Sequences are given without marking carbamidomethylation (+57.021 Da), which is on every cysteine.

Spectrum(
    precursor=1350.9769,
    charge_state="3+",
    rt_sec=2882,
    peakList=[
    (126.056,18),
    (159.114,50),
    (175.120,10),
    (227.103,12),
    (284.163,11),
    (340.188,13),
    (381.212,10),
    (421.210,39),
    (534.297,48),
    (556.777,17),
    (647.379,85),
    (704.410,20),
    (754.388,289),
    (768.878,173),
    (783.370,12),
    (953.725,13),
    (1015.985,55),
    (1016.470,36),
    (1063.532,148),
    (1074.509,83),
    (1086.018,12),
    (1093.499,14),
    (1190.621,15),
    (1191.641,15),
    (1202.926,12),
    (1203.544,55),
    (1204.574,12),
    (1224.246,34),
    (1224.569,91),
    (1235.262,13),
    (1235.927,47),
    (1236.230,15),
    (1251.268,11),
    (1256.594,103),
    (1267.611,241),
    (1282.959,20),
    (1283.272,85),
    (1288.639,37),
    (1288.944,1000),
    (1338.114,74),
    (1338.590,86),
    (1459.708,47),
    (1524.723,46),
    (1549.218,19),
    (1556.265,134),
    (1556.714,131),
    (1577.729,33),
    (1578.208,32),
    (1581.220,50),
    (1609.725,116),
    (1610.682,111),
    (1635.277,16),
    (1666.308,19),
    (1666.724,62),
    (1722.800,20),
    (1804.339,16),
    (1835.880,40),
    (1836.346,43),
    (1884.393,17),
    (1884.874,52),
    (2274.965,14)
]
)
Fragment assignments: 175.120 is y1; 754.388 is y7; 556.777 is y10++; 768.878 is y14++; 1074.509 is y19++; 1203.544 is y21++; 1338.114 is y24++; 1581.220 is y28++; 1609.725 is y29++; 1722.800 is y31++; 1835.880 is y33++; 1884.393 is y34++; 1256.594 is y34+++; 1288.944 is y35+++; 284.163 is b3; 381.212 is b4; 1224.569 is y11-NH3; 1549.218 is y28-CH4SO++; 1577.729 is y29-CH4SO++; 159.114 is a2; 340.188 is PEL internal; 421.210 is PPPE internal; 534.297 is PPPEL internal; 647.379 is PPPELI internal
Top hit: SVPPPELIGPM(ox)LEPGDEEPQQEEPPTESRDPAPGQER
Estimated confidence: 90%
Modified residues: oxidation on M11; Formula: C172H268N46O65S; Calculated mass: 4049.8800 Da; Precursor mass error: +7.1 ppm; Share of listed intensity explained: 59%; Organism: Homo sapiens; Observed mass: 4049.909 Da

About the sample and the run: Origin (species): Homo sapiens. The proteins had been digested by trypsin. Fragmentation was carried out by HCD.